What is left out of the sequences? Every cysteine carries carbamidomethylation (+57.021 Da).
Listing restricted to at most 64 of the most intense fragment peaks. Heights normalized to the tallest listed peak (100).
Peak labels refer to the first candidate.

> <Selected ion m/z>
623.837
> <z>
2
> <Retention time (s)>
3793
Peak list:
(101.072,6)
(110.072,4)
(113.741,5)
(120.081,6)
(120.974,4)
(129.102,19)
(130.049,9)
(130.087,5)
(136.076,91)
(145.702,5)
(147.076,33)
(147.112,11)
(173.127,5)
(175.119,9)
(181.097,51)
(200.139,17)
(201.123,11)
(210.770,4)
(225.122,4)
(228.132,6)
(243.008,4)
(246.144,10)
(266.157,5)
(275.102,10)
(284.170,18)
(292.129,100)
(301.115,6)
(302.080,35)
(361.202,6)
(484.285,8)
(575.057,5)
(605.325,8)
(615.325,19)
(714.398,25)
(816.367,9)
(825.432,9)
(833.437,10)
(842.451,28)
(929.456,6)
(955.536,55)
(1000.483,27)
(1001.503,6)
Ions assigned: 147.11 (y1 +K), 284.17 (y2 +H), 484.29 (y4 +SL), 615.33 (y5 +M), 714.40 (y6 +V), 842.45 (y7 +Q), 955.54 (y8 +I), 292.13 (b2 +YQ), 129.10 (y1-H2O), 130.09 (y1-NH3), 825.43 (y7-NH3), 275.10 (b2-NH3), 173.13 (SL-CO internal), 200.14 (QV-CO internal), 201.12 (SL internal), 228.13 (QV internal), 101.07 (imm(Q)), 110.07 (imm(H)), 136.08 (imm(Y))
Suggested sequence: YQIQVMSLHK
ID confidence: almost certain, 99%
Elemental formula: C56H91N15O15S
Share of listed intensity explained: 63%
Cleavages seen: 7 of 9
Protein: DUF2179 domain-containing protein (BSQ49_08900, A0A3Q8CYZ5)
Position in protein: 198-207
Neutral mass: 1245.659 Da

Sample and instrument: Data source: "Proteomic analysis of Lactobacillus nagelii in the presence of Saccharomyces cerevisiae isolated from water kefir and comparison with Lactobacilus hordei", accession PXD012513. Conditions of this sample: organism: Liquorilactobacillus hordei; strain: TMW 1.1822; material: whole culture cells; treatment: none (single culture); time: 10 hour; medium: water kefir medium. The sample was digested using trypsin. The peptide ions were fragmented by HCD; the mass spectrometer was Q Exactive HF.